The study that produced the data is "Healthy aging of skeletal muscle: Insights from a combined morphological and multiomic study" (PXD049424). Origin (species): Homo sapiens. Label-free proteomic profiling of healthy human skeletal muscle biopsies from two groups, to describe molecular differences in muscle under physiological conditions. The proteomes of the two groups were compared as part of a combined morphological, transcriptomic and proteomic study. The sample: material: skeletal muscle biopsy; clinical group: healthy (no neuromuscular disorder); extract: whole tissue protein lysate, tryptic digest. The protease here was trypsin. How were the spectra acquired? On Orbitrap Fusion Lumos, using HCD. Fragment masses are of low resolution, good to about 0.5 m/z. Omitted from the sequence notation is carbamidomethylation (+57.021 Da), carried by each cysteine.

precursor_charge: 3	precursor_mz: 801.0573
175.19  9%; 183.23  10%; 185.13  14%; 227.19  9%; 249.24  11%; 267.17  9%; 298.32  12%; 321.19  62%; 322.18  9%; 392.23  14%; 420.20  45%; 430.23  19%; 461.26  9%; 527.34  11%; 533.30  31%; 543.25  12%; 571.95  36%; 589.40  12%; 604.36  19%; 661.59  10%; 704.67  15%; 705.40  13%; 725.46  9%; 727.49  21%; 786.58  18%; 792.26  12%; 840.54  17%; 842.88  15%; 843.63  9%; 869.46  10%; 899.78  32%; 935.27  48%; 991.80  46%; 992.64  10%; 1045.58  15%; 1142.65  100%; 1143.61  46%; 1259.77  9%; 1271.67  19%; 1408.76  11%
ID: [+27.9949]-YEVLALLYHEPPEDDKASQR
Chance of being right: 0.85
Other possibilities: none of these, probability 0.15
PTMs: formylation on the N-terminus | Elemental formula: C107H161N27O36 | Monoisotopic mass: 2400.1598 Da | Precursor error: -4.0 ppm | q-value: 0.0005 | Taxon: Homo sapiens
Assigned peaks: 175.19 y1 +R; 461.26 y4 +ASQ; 589.40 y5 +K; 1045.58 y9; 1142.65 y10 +P; 571.95 y10²⁺; 1271.67 y11 +E; 1408.76 y12 +H; 786.58 y13²⁺ +Y; 842.88 y14²⁺ +L; 899.78 y15²⁺ +L; 935.27 y16²⁺ +A; 991.80 y17²⁺ +L; 661.59 y17³⁺; 321.19 b2 +[+27.9949]-YE; 420.20 b3 +V; 533.30 b4 +L; 267.17 b4²⁺; 604.36 b5 +A; 1259.77 b10; 727.49 b12²⁺ +PP; 792.26 b13²⁺ +E; 840.54 b14-H2O²⁺; 392.23 a3; 1143.61 y10+i